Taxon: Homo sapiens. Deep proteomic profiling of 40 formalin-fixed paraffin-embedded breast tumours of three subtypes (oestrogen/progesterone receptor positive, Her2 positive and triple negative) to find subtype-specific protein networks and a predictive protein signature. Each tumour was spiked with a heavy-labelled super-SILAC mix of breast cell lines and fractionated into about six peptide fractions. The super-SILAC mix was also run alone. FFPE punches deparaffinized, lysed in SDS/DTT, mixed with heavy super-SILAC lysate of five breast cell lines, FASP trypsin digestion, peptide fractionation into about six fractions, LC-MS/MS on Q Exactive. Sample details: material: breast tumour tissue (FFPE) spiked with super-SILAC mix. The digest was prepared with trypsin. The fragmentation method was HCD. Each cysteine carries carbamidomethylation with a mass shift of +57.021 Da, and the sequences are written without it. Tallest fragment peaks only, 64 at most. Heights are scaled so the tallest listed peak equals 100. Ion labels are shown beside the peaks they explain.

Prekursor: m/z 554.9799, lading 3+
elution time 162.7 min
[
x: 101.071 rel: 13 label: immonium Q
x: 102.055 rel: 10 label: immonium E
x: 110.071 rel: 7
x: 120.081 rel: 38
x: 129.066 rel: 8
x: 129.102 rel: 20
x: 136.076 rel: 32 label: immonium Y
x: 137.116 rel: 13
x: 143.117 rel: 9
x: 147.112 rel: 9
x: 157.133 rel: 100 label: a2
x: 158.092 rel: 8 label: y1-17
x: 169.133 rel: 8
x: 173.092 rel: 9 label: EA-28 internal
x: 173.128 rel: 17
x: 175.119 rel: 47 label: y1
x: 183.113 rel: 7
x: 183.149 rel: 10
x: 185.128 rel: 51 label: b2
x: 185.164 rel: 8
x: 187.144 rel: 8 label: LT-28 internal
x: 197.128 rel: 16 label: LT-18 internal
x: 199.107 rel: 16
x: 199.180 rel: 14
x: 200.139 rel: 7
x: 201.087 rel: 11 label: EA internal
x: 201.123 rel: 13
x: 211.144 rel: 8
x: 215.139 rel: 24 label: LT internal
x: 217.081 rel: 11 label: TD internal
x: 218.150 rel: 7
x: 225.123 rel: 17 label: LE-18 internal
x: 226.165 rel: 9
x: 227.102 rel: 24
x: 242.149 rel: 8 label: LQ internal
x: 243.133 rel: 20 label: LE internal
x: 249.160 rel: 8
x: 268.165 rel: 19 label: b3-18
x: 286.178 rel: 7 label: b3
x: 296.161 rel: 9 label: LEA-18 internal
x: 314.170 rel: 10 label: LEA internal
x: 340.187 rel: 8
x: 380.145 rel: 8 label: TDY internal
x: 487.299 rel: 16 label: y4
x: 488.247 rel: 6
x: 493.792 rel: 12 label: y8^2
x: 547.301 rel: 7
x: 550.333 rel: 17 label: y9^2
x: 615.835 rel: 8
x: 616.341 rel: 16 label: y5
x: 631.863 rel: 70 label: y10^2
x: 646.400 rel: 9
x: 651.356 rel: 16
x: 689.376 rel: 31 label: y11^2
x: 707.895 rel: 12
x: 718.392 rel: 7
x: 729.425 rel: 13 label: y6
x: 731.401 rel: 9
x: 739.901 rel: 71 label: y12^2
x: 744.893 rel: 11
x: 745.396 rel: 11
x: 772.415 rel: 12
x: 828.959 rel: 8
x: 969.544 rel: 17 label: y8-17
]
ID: ALTDYITRLEALQR
Reliability: 99%
Alternatives: none close
Mods: none
From protein: A-kinase anchor protein 9 (AKAP9, Q99996)
Position in protein: 3875-3888
Protein's organism: Homo sapiens
Precursor neutral mass: 1661.918 Da